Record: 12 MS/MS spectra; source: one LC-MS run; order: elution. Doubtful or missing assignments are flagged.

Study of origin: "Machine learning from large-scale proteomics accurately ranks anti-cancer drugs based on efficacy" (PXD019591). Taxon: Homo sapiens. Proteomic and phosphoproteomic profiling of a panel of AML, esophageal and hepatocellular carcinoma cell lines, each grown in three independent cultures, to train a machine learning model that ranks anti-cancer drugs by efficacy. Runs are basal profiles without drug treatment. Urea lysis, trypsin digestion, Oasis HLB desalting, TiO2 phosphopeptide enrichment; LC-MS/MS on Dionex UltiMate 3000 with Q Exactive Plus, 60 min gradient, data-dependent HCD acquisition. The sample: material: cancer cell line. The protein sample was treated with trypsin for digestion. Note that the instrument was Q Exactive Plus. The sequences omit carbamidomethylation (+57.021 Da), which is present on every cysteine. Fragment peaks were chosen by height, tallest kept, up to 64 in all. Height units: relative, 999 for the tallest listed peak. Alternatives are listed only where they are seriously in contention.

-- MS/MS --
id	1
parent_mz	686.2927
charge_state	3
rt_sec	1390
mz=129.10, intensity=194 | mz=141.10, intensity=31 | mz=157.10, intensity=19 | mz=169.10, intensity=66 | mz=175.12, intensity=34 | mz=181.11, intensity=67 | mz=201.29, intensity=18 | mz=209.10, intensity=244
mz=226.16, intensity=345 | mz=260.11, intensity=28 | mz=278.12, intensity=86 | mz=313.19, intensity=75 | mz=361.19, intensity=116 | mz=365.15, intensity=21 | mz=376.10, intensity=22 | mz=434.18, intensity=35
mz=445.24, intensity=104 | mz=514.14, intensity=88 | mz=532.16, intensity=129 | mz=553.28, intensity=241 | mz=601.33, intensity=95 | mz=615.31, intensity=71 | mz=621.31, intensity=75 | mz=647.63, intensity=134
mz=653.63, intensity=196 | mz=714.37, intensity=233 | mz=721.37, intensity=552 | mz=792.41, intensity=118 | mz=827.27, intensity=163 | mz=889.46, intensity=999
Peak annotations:
- 141.10: int. PA-CO
- 169.10: int. PA
- 175.12: y1+
- 181.11: a2+
- 209.10: b2+
- 226.16: int. PK
- 278.12: b3-H3PO4+
- 313.19: int. SPK
- 361.19: y7++
- 365.15: b4-H3PO4+
- 376.10: b3+
- 445.24: y9++
- 532.16: b5-H3PO4+
- 553.28: y5+
- 601.33: y12++
- 653.63: prec-H3PO4+++
- 714.37: y14++
- 721.37: y7+
- 792.41: y8+
- 889.46: y9+
Shortlist:
1. HAS(+79.97)SS(+79.97)PESPKPAPAPGSHR, good, 85%
2. HASS(+79.97)S(+79.97)PESPKPAPAPGSHR, speculative, 10%
Same sequence; the site is what is uncertain.
Elemental formula: C80H127N27O33P2 | Error: -0.1 ppm | Protein: Serine/arginine repetitive matrix protein 2 (SRRM2, Q9UQ35)

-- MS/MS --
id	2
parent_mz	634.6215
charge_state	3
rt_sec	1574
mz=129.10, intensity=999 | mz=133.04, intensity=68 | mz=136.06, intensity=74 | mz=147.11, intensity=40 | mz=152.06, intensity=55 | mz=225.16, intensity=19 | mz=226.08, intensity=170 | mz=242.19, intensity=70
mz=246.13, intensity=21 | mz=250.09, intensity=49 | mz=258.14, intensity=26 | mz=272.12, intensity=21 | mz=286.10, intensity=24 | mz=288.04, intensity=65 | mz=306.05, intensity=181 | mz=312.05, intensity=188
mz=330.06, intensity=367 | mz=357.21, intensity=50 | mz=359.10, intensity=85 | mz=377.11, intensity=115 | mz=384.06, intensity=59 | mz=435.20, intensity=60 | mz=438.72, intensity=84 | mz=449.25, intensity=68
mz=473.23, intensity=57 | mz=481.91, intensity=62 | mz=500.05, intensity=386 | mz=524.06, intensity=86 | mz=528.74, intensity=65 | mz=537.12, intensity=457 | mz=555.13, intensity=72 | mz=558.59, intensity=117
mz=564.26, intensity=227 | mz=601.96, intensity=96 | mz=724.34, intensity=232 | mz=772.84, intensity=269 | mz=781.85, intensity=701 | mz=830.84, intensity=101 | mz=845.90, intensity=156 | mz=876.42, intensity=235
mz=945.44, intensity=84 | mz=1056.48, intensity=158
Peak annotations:
- 129.10: y1-H2O+
- 133.04: Imm-C(cam)
- 147.11: y1+
- 225.16: b2-NH3+
- 242.19: b2+
- 258.14: y2-NH3+
- 357.21: b3+
- 359.10: int. DTC-H2O
- 377.11: int. DTC
- 435.20: y3+
- 438.72: y7++
- 473.23: y8-H3PO4++
- 601.96: prec-H3PO4+++
- 724.34: y12-H3PO4++
- 781.85: y13-H3PO4++
- 830.84: y13++
- 845.90: y14-H3PO4++
- 876.42: y7+
- 945.44: y8-H3PO4+
Shortlist:
1. IKDTCIQS(+79.97)PSKECQK, firm, 99%
Elemental formula: C74H129N22O30PS2 | Error: +0.1 ppm | Protein: Centromere protein C (CENPC, Q03188)

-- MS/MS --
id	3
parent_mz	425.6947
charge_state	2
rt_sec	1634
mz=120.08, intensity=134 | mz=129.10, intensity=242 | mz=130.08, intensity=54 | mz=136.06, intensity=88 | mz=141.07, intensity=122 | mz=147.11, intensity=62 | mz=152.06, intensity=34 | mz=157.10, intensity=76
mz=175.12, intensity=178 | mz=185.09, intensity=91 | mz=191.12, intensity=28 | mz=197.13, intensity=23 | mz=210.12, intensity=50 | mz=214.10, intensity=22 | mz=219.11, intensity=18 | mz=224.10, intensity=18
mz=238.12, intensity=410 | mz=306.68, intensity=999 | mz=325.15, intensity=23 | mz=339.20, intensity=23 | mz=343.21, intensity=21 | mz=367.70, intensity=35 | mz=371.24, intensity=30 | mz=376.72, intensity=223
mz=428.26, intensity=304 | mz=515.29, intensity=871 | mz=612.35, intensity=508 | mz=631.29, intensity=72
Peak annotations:
- 141.07: b2-H3PO4+
- 157.10: int. PS-CO
- 175.12: y1+
- 185.09: int. PS
- 197.13: int. PV
- 238.12: b3-H3PO4+
- 306.68: y6++
- 325.15: b4-H3PO4+
- 371.24: y3+
- 428.26: y4+
- 515.29: y5+
- 612.35: y6+
Shortlist:
1. S(+79.97)APSGPVR, firm, 99%
Elemental formula: C32H56N11O14P | Error: +0.3 ppm | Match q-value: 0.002 | Protein: RNA-binding motif protein, X chromosome (RBMX, P38159)

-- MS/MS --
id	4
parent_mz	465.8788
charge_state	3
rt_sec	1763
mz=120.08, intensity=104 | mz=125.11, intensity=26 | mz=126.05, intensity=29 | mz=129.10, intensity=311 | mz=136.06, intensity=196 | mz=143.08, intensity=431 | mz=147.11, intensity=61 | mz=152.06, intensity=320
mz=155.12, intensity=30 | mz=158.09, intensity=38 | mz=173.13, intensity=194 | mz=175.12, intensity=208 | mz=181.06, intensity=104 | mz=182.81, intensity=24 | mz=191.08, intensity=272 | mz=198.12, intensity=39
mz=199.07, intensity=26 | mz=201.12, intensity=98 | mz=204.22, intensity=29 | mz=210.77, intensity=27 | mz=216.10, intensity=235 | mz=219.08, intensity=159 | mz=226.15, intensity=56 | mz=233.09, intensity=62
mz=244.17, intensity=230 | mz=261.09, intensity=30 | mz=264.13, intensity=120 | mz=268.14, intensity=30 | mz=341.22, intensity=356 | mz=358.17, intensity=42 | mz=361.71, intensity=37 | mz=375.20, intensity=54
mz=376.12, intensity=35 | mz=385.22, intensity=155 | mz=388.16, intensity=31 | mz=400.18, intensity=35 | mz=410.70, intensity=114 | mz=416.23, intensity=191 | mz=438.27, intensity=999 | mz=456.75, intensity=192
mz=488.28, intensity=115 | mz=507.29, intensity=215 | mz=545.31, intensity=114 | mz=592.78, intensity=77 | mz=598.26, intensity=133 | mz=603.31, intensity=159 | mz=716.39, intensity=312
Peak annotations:
- 129.10: y1-H2O+
- 147.11: y1+
- 173.13: a2+
- 201.12: b2+
- 226.15: y2-H2O+
- 244.17: y2+
- 341.22: y3+
- 361.71: y7-H3PO4++
- 376.12: int. MED
- 410.70: y7++
- 438.27: y4+
- 507.29: y5-H3PO4+
- 592.78: y11-H3PO4++
- 598.26: y10++
Shortlist:
1. LSMEDSKS(+79.97)PPPK, good, 85%
2. LSMEDS(+79.97)KSPPPK, speculative, 10%
Same sequence; the site is what is uncertain.
Elemental formula: C56H95N14O23PS | Error: -0.5 ppm | Protein: Regulation of nuclear pre-mRNA domain-containing protein 1B (RPRD1B, Q9NQG5)
Looks chimeric with: SQLDINNK/2 at m/z 466.25, with b2+ 216.10, y3+ 375.20, y4+ 488.28, y5+ 603.31, y6+ 716.39

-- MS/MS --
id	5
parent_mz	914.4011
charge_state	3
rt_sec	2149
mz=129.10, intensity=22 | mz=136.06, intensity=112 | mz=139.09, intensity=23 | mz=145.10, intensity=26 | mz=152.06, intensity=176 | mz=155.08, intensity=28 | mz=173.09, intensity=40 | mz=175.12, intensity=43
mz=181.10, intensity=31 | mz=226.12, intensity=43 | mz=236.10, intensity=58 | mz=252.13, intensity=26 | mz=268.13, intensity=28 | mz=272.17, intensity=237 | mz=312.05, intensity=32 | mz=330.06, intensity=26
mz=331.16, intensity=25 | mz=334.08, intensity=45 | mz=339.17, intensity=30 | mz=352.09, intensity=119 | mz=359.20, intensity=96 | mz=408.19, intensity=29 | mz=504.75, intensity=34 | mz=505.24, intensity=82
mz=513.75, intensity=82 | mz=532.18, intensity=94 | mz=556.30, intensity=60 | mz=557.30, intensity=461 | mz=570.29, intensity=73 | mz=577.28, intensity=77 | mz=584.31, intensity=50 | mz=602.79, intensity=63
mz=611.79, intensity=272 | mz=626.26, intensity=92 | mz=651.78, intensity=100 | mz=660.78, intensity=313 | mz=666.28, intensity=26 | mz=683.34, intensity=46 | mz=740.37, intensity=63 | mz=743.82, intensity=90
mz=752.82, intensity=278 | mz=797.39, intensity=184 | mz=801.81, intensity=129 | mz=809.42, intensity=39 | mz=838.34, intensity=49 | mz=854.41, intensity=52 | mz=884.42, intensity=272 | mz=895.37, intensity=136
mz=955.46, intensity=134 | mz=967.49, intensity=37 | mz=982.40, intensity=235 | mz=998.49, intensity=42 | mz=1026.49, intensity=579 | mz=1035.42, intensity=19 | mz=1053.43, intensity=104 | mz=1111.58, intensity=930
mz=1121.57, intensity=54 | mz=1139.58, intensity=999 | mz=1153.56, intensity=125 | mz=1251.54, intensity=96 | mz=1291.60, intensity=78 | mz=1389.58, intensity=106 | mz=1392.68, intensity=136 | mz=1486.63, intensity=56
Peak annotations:
- 145.10: a2+
- 155.08: b2-H2O+
- 173.09: b2+
- 175.12: y1+
- 226.12: b3-H2O+
- 272.17: y2+
- 331.16: b4+
- 334.08: int. PSS(+79.97)-H2O
- 352.09: int. PSS(+79.97)
- 359.20: y3+
- 504.75: b11-H2O++
- 505.24: b11-NH3++
- 513.75: b11++
- 557.30: y5+
- 570.29: b12++
- 577.28: y13-H3PO4++
- 584.31: b6+
- 660.78: y14-H3PO4++
- 683.34: y7-H3PO4+
- 740.37: y8-H3PO4+
- 752.82: y16-H3PO4++
- 797.39: y9-H3PO4+
- 801.81: y16++
- 838.34: y8+
- 884.42: y10-H3PO4+
- 895.37: y9+
- 955.46: y11-H3PO4+
- 982.40: y10+
- 998.49: a11+
- 1026.49: b11+
- 1035.42: y11-H2O+
- 1053.43: y11+
- 1111.58: a12+
- 1121.57: b12-H2O+
- 1139.58: b12+
- 1153.56: y13-H3PO4+
- 1251.54: y13+
- 1392.68: b15-H3PO4+
Shortlist:
1. ATASPRPSSGNIPSS(+79.97)PTASGGGS(+79.97)PTSPR, good, 95%
Elemental formula: C105H175N35O47P2 | Error: -1.5 ppm | Protein: Bridging integrator 2 (BIN2, Q9UBW5)

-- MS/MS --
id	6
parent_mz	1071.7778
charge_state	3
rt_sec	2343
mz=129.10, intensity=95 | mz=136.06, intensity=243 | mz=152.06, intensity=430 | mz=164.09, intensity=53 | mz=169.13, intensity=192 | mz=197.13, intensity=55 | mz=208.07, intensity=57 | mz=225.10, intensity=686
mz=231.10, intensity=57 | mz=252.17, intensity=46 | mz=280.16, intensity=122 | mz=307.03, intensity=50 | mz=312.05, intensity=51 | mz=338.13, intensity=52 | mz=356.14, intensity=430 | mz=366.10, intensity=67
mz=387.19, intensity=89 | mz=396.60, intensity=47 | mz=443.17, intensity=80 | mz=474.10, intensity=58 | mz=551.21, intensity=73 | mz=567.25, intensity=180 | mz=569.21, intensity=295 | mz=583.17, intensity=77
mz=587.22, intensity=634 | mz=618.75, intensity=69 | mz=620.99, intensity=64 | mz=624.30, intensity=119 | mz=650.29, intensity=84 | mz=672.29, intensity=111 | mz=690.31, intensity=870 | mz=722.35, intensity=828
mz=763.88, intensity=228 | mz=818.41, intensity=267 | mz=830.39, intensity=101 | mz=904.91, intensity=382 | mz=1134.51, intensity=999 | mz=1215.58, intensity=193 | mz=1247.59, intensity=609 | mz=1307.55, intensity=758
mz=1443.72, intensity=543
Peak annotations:
- 129.10: y1-H2O+
- 169.13: int. PV-CO
- 197.13: int. PV
- 225.10: b2+
- 338.13: b3-H2O+
- 356.14: b3+
- 366.10: int. PST(+79.97)
- 387.19: y3-H2O+
- 443.17: b4+
- 569.21: b6-H2O+
- 587.22: b6+
- 618.75: b14-H3PO4++
- 624.30: y12++
- 672.29: y6-H2O+
- 690.31: y6+
- 722.35: y14++
- 763.88: y15-H3PO4++
- 818.41: y7+
- 904.91: y17++
- 1134.51: y11+
- 1247.59: y12+
- 1307.55: b15-H3PO4+
- 1443.72: y14+
Shortlist:
1. SHMSGSPGPGGS(+79.97)NTAPST(+79.97)PVIGGSDKPGMEEK, tentative, 50%
2. SHMSGSPGPGGSNT(+79.97)APST(+79.97)PVIGGSDKPGMEEK, speculative, 30%
3. SHMSGS(+79.97)PGPGGSNTAPST(+79.97)PVIGGSDKPGMEEK, speculative, 5%
Same sequence; the site is what is uncertain.
Protein: Extended synaptotagmin-2 (ESYT2, A0FGR8)

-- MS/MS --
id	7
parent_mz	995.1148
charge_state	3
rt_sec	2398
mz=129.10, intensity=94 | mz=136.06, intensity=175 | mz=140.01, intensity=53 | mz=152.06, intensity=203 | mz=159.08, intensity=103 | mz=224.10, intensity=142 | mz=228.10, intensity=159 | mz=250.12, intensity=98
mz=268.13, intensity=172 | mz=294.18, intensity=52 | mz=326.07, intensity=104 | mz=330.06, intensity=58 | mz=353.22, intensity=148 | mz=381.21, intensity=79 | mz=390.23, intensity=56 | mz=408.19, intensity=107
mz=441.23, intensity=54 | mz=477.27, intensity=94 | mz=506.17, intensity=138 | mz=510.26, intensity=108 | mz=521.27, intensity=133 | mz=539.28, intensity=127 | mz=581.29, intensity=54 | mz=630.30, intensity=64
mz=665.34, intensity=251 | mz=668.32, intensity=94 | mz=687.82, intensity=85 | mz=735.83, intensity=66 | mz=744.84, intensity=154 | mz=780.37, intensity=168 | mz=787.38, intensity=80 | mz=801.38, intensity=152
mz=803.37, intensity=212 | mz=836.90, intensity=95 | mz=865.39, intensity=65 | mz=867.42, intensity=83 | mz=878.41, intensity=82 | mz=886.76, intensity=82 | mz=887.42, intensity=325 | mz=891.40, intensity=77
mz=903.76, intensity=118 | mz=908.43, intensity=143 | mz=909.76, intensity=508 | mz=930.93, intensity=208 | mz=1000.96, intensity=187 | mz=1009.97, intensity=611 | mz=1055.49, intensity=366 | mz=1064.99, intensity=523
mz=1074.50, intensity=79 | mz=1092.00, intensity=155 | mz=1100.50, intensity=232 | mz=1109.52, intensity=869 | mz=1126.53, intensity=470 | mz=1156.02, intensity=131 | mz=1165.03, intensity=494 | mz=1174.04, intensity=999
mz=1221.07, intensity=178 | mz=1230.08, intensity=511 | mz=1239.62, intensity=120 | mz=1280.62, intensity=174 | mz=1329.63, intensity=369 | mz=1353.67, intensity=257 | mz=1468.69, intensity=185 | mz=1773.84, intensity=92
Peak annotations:
- 129.10: y1-H2O+
- 159.08: b2+
- 228.10: b3-H3PO4+
- 326.07: b3+
- 390.23: y3+
- 441.23: int. PTIE
- 477.27: y4+
- 506.17: b5-H2O+
- 539.28: b6-H3PO4+
- 665.34: y6+
- 668.32: b7-H3PO4+
- 780.37: y7+
- 803.37: y14++
- 867.42: b9-H3PO4+
- 878.41: y16-H2O++
- 886.76: y25+++
- 887.42: y16++
- 891.40: y8-NH3+
- 908.43: y8+
- 930.93: y17++
- 1000.96: y19-H2O++
- 1009.97: y19++
- 1055.49: y9+
- 1064.99: y20-H2O++
- 1109.52: y21++
- 1126.53: y10+
- 1165.03: y22-H2O++
- 1174.04: y22++
- 1239.62: y11+
- 1280.62: b14-H3PO4+
- 1329.63: y25++
- 1353.67: y12+
- 1468.69: y13+
- 1773.84: y16+
Shortlist:
1. SAS(+79.97)PTIEAQGTSPAHDNIAFQDSTSKDK, good, 95%
Elemental formula: C121H192N35O51P | Error: -0.6 ppm | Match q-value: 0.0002 | Protein: Inositol 1,4,5-triphosphate receptor associated 2 (IRAG2, Q12912)

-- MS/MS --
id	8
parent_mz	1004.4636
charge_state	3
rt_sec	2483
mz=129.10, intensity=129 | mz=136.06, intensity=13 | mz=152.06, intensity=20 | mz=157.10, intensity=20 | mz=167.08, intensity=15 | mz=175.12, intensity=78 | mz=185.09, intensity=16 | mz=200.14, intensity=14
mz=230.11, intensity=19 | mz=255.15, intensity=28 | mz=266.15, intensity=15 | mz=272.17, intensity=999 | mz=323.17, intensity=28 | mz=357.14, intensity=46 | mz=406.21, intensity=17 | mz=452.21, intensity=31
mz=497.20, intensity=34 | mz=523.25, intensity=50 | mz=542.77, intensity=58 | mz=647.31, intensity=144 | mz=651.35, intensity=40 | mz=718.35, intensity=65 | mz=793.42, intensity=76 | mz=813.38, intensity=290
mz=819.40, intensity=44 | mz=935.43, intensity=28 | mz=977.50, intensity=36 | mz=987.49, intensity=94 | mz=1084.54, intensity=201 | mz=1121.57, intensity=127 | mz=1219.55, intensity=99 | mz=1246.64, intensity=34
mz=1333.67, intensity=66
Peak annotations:
- 157.10: int. PS-CO
- 167.08: int. PS-H2O
- 175.12: y1+
- 185.09: int. PS
- 200.14: int. AK
- 255.15: y2-NH3+
- 266.15: int. PPA
- 272.17: y2+
- 323.17: int. PGPA
- 357.14: int. PSGD
- 452.21: int. PGPAE
- 523.25: int. PGPAEA
- 542.77: y10++
- 647.31: y5+
- 718.35: y6+
- 793.42: b9+
- 819.40: y7+
- 977.50: b11+
- 987.49: y9+
- 1084.54: y10+
- 1246.64: b14+
- 1333.67: b15+
Shortlist:
1. AAKPGPAEAPSPTASPSGDAS(+79.97)PPATAPYDPR, fair, 75%
2. AAKPGPAEAPSPTASPS(+79.97)GDASPPATAPYDPR, speculative, 10%
Same sequence; the site is what is uncertain.
Protein: Zinc finger CCCH domain-containing protein 4 (ZC3H4, Q9UPT8)

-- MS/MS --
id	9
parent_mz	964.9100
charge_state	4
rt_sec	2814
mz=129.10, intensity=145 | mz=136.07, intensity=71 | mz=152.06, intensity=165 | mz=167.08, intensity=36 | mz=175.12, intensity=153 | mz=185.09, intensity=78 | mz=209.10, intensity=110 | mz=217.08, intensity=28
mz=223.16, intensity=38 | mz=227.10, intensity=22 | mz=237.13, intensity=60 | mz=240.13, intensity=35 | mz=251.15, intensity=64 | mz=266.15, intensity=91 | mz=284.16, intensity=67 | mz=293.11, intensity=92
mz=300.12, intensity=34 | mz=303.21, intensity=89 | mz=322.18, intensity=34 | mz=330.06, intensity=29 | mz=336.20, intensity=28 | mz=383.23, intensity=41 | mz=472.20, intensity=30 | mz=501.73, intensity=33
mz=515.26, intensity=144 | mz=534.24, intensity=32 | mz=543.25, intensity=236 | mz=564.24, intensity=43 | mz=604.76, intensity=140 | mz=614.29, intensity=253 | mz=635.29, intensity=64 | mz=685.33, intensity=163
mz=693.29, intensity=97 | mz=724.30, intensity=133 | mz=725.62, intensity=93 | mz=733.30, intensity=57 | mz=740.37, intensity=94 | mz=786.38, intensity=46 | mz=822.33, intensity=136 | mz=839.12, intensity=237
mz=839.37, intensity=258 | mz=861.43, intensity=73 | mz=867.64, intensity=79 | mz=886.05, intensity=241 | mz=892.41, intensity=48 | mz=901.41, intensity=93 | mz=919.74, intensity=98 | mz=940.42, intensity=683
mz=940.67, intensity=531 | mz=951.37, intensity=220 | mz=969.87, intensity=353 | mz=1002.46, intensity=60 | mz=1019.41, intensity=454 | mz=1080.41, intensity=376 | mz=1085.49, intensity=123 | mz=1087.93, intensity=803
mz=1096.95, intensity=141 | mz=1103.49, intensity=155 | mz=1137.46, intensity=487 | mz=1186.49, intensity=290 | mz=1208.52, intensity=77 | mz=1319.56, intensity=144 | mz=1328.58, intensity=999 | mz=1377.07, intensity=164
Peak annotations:
- 167.08: int. PS-H2O
- 175.12: y1+
- 185.09: int. PS
- 209.10: int. HA
- 217.08: int. TD
- 223.16: int. LH-CO
- 237.13: int. VH
- 251.15: int. LH
- 266.15: int. PSV-H2O
- 284.16: int. PSV
- 293.11: b2+
- 322.18: int. LHA
- 336.20: int. VVH
- 383.23: int. PSVV
- 501.73: b9++
- 515.26: a4+
- 543.25: b4+
- 564.24: y4+
- 604.76: y9++
- 614.29: b5+
- 635.29: b12-H2O++
- 685.33: b6+
- 693.29: y5+
- 724.30: y11-H2O++
- 733.30: y11++
- 786.38: b7+
- 822.33: y6+
- 861.43: b16++
- 901.41: b8+
- 940.42: prec-H3PO4++++
- 940.67: prec-H3PO4++++ 13C
- 951.37: y7+
- 969.87: y15-H3PO4++
- 1002.46: b9+
- 1019.41: y16-H3PO4++
- 1080.41: y8+
- 1085.49: b10-H2O+
- 1087.93: y17-H3PO4++
- 1103.49: b10+
- 1137.46: y18-H3PO4++
- 1208.52: y9+
- 1319.56: y10-H2O+
- 1328.58: y22-H3PO4++
Shortlist:
1. YELHAATDTTPSVVVHVCES(+79.97)DQEKEEEEEMER, firm, 99%
Elemental formula: C156H243N42O66PS2 | Error: -0.5 ppm | Protein: Calcipressin-1 (RCAN1, P53805)

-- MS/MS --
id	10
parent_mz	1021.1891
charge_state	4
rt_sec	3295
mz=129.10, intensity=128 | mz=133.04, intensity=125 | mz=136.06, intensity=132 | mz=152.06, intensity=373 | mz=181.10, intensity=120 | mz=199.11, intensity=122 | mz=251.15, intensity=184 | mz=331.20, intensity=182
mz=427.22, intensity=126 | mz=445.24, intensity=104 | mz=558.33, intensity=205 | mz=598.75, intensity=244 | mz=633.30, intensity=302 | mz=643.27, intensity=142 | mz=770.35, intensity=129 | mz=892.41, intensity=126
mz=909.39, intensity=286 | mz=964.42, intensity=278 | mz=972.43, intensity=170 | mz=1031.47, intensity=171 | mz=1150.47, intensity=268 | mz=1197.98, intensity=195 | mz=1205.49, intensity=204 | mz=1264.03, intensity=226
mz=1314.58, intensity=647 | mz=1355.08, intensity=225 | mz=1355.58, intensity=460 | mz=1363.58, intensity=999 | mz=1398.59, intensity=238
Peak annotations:
- 129.10: y1-H2O+
- 133.04: Imm-C(cam)
- 181.10: int. PT-H2O
- 199.11: int. PT
- 251.15: b2+
- 331.20: y3+
- 427.22: int. PTVE
- 445.24: y4+
- 598.75: b12-H2O++
- 633.30: y6+
- 643.27: b13++
- 770.35: y7+
- 892.41: b9-H2O+
- 909.39: y23+++
- 1031.47: y9+
- 1150.47: y19++
- 1314.58: y23-H3PO4++
- 1355.08: y23-NH3++
- 1355.58: y23-NH3++ 13C
- 1363.58: y23++
Shortlist:
1. LHGPTETSSCSGAAPTVEMDEELHYAS(+79.97)LNFHGMNPSK, tentative, 55%
2. LHGPTETSSCSGAAPTVEMDEELHY(+79.97)ASLNFHGMNPSK, speculative, 25%
3. LHGPTETSSCSGAAPT(+79.97)VEMDEELHYASLNFHGMNPSK, speculative, 5%
Same sequence; the site is what is uncertain.
Protein: Myeloid cell surface antigen CD33 (CD33, P20138)

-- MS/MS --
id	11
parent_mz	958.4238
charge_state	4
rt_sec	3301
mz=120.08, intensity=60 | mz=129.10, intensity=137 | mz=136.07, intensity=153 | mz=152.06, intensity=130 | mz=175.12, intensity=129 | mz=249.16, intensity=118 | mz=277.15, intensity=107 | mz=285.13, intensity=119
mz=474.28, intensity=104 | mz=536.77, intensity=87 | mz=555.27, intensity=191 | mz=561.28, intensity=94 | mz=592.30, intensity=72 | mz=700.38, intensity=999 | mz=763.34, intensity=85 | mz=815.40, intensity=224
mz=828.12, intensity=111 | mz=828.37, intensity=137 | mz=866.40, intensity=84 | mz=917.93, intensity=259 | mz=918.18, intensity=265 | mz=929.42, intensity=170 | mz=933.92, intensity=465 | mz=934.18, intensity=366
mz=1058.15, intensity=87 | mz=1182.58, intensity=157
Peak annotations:
- 120.08: Imm-F
- 175.12: y1+
- 249.16: a2+
- 277.15: b2+
- 285.13: int. FH
- 474.28: y3+
- 536.77: y8++
- 561.28: b4+
- 700.38: y5+
- 763.34: b6+
- 815.40: y6+
- 933.92: prec-H3PO4++++
- 934.18: prec-H3PO4++++ 13C
Shortlist:
1. LYFHSDTCLPLRPQEM(+15.99)EVDS(+79.97)EDEKDPEWLR, tentative, 45%
2. LYFHSDT(+79.97)CLPLRPQEM(+15.99)EVDSEDEKDPEWLR, speculative, 35%
3. LYFHS(+79.97)DTCLPLRPQEM(+15.99)EVDSEDEKDPEWLR, speculative, 10%
Same sequence; the site is what is uncertain.
Protein: Polycomb protein SUZ12 (SUZ12, Q15022)

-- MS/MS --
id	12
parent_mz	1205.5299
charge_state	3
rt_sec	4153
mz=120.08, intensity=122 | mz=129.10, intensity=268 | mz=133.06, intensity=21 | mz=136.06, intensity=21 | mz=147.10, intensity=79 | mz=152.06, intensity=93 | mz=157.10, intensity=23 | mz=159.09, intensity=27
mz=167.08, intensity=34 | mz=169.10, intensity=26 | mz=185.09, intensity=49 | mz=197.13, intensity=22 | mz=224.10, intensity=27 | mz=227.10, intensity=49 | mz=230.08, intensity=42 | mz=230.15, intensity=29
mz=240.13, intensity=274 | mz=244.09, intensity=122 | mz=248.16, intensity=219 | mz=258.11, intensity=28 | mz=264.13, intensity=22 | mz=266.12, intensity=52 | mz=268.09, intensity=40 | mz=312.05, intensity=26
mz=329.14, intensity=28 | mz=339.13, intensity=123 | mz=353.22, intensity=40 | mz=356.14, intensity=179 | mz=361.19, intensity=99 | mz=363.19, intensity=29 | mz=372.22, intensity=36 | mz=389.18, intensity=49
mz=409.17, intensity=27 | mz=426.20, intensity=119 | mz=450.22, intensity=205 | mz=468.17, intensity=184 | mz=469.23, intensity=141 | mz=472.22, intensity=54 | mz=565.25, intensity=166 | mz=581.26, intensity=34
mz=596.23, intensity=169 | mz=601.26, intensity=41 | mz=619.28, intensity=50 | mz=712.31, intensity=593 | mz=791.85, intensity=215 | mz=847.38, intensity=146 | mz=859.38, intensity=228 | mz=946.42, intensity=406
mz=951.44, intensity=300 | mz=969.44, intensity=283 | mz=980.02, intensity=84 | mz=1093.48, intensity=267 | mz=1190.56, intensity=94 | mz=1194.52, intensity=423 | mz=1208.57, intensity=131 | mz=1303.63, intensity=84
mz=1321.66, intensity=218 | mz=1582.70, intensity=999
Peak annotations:
- 120.08: Imm-F
- 129.10: y1-H2O+
- 157.10: int. PS-CO
- 167.08: int. PS-H2O
- 169.10: b3-H2O++
- 185.09: int. PS
- 227.10: int. PE
- 230.15: a2+
- 240.13: b2-H2O+
- 244.09: int. QD
- 248.16: y2+
- 258.11: int. EQ
- 329.14: int. AEQ
- 353.22: int. PAAL
- 356.14: int. PEE
- 363.19: y3+
- 389.18: int. PSGF
- 426.20: int. AEQP
- 450.22: y4+
- 469.23: int. PEEI
- 565.25: y5+
- 712.31: y6+
- 791.85: y14++
- 847.38: y15-NH3++
- 859.38: y7+
- 946.42: y8+
- 951.44: b8-H2O+
- 969.44: b8+
- 1093.48: y9+
- 1190.56: b11-H2O+
- 1194.52: y10+
- 1208.57: b11+
- 1321.66: b12+
- 1582.70: y14+
Shortlist:
1. EKPEEIQDPAALTS(+79.97)DAEQPSGFTFSFFDSDTK, fair, 70%
2. EKPEEIQDPAALT(+79.97)SDAEQPSGFTFSFFDSDTK, speculative, 20%
Same sequence; the site is what is uncertain.
Protein: Nucleolar protein 8 (NOL8, Q76FK4)